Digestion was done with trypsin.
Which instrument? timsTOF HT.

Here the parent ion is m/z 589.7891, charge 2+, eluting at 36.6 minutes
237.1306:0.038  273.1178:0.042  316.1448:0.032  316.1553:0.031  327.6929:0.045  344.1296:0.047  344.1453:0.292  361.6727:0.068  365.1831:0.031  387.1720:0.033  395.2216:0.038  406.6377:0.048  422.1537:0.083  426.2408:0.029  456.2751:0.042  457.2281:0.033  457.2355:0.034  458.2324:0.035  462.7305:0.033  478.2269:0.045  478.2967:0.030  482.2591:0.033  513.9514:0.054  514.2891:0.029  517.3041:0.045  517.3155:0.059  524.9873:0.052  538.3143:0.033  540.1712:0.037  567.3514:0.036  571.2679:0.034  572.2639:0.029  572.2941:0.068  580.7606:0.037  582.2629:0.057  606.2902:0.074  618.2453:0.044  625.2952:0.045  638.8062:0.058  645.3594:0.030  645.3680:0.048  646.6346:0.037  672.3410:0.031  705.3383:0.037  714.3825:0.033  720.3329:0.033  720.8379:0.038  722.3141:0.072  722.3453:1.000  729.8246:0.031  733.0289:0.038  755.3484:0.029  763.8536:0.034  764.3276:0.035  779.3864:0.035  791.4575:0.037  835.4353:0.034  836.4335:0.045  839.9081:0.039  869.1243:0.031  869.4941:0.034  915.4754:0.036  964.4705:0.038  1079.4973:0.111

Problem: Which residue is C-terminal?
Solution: R = arginine.

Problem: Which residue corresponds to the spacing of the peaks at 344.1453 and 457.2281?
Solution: Observed 113.0828, residue mass 113.0841, matched to leucine or isoleucine (L/I).

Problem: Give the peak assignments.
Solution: b3 344.1453, y6^2 361.6727, b4 457.2281, y4 478.2269, y5 625.2952, y6 722.3453, y7 835.4353, y8 964.4705, y9 1079.4973

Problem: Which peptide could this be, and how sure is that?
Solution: VDEIPFDSTR
Assignment confidence: 0.99

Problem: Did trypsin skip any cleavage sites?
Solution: Zero.

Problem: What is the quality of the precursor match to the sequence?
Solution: The calculated m/z comes out at 589.7880, for an error of +1.8 ppm.

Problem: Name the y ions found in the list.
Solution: y4, y5, y6, y7, y8 and y9.